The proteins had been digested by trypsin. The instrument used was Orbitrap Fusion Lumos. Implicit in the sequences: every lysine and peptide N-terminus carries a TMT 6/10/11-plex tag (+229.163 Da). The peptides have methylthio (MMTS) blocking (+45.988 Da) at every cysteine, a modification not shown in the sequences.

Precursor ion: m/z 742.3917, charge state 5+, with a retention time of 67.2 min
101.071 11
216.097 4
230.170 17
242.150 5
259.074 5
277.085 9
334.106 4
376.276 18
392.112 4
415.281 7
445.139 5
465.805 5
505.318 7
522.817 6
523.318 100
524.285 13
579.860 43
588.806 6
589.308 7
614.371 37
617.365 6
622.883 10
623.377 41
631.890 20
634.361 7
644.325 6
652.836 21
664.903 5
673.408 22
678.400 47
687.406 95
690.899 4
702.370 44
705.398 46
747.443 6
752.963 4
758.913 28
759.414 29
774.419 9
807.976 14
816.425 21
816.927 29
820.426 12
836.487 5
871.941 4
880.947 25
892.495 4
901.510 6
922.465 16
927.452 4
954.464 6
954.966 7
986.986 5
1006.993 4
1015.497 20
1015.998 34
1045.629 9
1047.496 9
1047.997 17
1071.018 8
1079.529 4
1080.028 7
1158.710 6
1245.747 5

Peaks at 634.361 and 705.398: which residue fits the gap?
The gap comes to 71.037. The residue that fits is alanine (A), residue mass 71.037.

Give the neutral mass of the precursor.
A neutral mass of 3706.922 Da follows from (m/z − 1.00728) × 5.

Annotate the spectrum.
y1 +K: 376.276
y2 +E: 505.318
y3 +E: 634.361
y4 +A: 705.398
y5 +N[+0.9840]: 820.426
y7++ +AR: 524.285
y8++ +E: 588.806
y9++ +Q: 652.836
y10++ +V: 702.370
y11++ +I: 758.913
y12++ +D: 816.425
y13++ +E: 880.947
y14++ +M[+15.9949]: 954.464
y16++ +GE: 1047.496
b3++ +KLE: 415.281
b4++ +T: 465.805
b5 +D: 1045.629
b5++: 523.318
b6 +I: 1158.710
b6++: 579.860
b7 +S: 1245.747
b7++: 623.377
b8++ +Q: 687.406
b10++ +IQ: 807.976
b11++ +G: 836.487
y9-NH3++: 644.325
y13-H2O++: 871.941
y14-CH4SO++: 922.465
y16-CH4SO++: 1015.497
b7-H2O++: 614.371
b8-H2O++: 678.400
b12-NH3++: 892.495
internal SQ: 216.097
internal QI: 242.150
internal EM[+15.9949]-H2O: 259.074
internal EM[+15.9949]: 277.085
internal GEM[+15.9949]: 334.106
internal M[+15.9949]ED: 392.112
imm. Q: 101.071
whole tag: 230.170
y8++ isotope: 589.308
y11++ isotope: 759.414
y12++ isotope: 816.927
y14++ isotope: 954.966
y16-CH4SO++ isotope: 1015.998
y16++ isotope: 1047.997

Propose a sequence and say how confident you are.
* KLETDISQIQGEM[+15.9949]EDIVQEARN[+0.9840]AEEK (prob. 99%)

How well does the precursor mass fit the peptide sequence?
The computed m/z is 742.3909; the error is therefore +1.1 ppm.